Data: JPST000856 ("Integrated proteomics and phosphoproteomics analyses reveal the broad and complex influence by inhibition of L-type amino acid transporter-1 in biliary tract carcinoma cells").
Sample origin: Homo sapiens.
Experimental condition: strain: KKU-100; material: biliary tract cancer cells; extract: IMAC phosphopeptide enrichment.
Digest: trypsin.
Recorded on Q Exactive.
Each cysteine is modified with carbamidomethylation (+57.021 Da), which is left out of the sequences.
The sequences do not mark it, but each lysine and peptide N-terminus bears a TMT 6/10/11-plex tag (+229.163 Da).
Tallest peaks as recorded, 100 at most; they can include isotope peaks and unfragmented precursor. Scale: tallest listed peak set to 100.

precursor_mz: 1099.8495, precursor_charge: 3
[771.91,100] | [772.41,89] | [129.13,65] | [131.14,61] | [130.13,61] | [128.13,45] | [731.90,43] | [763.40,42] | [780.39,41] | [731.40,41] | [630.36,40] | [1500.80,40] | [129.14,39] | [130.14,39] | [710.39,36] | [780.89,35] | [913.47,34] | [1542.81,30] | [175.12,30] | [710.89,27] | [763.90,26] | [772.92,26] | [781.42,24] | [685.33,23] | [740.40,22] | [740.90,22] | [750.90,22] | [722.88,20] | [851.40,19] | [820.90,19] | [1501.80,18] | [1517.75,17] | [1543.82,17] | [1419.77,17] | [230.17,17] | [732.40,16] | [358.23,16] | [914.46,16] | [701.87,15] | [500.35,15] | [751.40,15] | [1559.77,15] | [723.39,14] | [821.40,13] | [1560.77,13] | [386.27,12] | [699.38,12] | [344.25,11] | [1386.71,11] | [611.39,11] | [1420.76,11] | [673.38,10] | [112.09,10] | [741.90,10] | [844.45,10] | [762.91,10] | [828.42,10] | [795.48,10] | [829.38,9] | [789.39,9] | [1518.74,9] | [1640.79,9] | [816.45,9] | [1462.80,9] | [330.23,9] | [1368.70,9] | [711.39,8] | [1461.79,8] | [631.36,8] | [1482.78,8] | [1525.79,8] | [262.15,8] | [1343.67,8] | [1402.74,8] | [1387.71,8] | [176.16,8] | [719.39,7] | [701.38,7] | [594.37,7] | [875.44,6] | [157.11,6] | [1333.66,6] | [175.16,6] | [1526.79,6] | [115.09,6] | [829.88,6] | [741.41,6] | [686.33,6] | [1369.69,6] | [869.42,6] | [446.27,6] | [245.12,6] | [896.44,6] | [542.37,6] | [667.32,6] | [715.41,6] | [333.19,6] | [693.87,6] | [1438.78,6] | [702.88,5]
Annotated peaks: [(175.12, "y(1) +R"), (262.15, "y(2) +S"), (386.27, "b(1) +R"), (157.11, "y(1)-18"), (245.12, "y(2)-17"), (112.09, "immonium R-17"), (230.17, "intact tag"), (128.13, "reporter ion"), (129.13, "reporter ion"), (129.14, "reporter ion"), (130.13, "reporter ion"), (130.14, "reporter ion"), (131.14, "reporter ion")]
Potential peptides:
1) RAS[Phospho]VENVDADTPSACVVEREASTHSGSR at M+1, 0.25
Observed mass: 3296.527 Da (M+1 peak)